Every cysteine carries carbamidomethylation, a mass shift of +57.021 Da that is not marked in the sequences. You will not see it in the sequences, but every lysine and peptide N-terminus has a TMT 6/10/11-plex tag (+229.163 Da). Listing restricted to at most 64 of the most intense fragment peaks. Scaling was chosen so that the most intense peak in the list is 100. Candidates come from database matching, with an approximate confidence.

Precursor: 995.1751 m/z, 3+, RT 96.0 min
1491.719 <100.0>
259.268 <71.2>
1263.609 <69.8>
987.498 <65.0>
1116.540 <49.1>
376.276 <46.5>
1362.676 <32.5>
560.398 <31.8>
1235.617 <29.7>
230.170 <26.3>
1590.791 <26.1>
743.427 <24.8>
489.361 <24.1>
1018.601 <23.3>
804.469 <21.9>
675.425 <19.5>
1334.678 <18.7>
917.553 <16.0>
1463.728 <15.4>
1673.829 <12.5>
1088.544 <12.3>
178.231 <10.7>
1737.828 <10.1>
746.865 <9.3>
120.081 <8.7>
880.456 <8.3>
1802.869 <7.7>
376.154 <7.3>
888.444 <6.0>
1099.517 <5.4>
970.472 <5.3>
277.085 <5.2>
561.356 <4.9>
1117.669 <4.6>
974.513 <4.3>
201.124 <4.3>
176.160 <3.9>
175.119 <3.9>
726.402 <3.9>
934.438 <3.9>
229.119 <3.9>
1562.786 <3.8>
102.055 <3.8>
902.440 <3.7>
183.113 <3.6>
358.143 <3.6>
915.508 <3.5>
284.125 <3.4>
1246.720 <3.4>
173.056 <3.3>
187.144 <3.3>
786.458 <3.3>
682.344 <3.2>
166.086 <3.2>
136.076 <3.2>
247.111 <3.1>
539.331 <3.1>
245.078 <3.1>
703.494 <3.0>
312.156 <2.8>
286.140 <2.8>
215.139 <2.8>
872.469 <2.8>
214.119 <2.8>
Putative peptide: RELDEDEFVEVM[Oxidation]EVTLEDALK
Certainty: 0.99
Chemical formula: C124[13C]8H213N27[15N]2O46S
From protein: ADP-ribose pyrophosphatase (nudF, P54570)
Location: 136-156
Protein's organism: Bacillus subtilis
Observed mass: 2982.503 Da
Order not fixed by the main ion series: R1-D4
Explained peaks: 102.055 (immonium E), 120.081 (immonium F), 183.113 (internal VT-H2O), 187.144 (internal TL-CO), 201.124 (internal VT), 215.139 (internal TL), 229.119 (internal LD), 230.170 (intact tag), 245.078 (internal DE), 247.111 (internal VM[Oxidation]), 277.085 (internal M[Oxidation]E), 358.143 (internal EVM[Oxidation]-H2O), 376.154 (internal EVM[Oxidation]), 376.276 (y(1)+), 489.361 (y(2)+), 560.398 (y(3)+), 675.425 (y(4)+), 726.402 (b(4)-NH3+), 743.427 (b(4)+), 786.458 (y(5)-H2O+), 804.469 (y(5)+), 872.469 (b(5)+), 917.553 (y(6)+), 970.472 (b(6)-NH3+), 987.498 (b(6)+), 1018.601 (y(7)+), 1088.544 (a(7)+), 1099.517 (b(7)-NH3+), 1116.540 (b(7)+), 1117.669 (y(8)+), 1235.617 (a(8)+), 1246.720 (y(9)+), 1263.609 (b(8)+), 1334.678 (a(9)+), 1362.676 (b(9)+), 1463.728 (a(10)+), 1491.719 (b(10)+), 1562.786 (a(11)+), 1590.791 (b(11)+), 1673.829 (b(12)-CH4SO+), 1737.828 (b(12)+), 1802.869 (b(13)-CH4SO+)

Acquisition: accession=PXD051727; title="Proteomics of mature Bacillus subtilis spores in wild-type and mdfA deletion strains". This sample is of Bacillus subtilis PY79 origin. Enzyme: trypsin. Instrument: Orbitrap Fusion.